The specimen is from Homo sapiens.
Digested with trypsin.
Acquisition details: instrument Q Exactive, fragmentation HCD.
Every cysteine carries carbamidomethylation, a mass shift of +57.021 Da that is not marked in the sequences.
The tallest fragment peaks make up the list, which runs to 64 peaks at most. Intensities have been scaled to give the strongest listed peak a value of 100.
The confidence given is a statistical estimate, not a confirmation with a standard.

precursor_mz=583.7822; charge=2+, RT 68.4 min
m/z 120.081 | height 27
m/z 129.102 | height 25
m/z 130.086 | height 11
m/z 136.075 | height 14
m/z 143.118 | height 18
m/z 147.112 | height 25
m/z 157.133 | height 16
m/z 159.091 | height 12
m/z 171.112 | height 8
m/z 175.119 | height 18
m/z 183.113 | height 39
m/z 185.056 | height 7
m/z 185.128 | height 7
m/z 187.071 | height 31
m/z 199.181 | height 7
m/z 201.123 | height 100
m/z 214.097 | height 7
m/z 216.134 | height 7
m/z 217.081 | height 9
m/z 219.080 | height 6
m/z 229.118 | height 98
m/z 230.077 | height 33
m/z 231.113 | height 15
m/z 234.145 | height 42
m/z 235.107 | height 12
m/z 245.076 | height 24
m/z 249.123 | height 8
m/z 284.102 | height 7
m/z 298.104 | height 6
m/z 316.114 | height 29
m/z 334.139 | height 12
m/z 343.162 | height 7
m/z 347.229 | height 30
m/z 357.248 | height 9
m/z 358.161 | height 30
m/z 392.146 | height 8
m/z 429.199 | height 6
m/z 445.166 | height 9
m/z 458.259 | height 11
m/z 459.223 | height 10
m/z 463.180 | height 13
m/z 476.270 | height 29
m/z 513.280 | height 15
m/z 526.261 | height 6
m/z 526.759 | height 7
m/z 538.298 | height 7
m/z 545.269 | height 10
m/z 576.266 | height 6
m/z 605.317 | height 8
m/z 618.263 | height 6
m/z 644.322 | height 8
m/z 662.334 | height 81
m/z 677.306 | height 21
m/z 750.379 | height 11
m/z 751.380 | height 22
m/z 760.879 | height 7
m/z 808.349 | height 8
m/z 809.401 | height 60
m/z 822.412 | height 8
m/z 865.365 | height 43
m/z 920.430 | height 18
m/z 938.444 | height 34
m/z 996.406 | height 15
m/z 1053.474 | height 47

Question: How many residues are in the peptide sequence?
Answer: Number of residues: 10.

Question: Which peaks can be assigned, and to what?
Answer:
mz,ion
120.081,Imm-F
129.102,y1-18
130.086,y1-17
147.112,y1
187.071,internal-GE
201.123,a2
216.134,y2-18
217.081,internal-DE-28
229.118,b2
234.145,y2
245.076,internal-DE
298.104,internal-GEQ[+0.9840]-18
316.114,internal-GEQ[+0.9840]
334.139,internal-EFG
347.229,y3
358.161,b3
392.146,internal-DEF
429.199,internal-GEQ[+0.9840]L
458.259,y4-18
463.180,internal-EFGE
476.270,y4
605.317,y5
644.322,y6-18
662.334,y6
809.401,y7
920.430,y8-18
938.444,y8
1053.474,y9

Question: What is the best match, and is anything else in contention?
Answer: LDEFGEQ[+0.9840]LSK
Estimated confidence: 0.99

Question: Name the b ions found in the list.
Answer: b2 and b3.

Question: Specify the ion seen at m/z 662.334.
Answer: It is y6 at m/z 662.334: the last 6 residues (GEQLSK), charge 1+.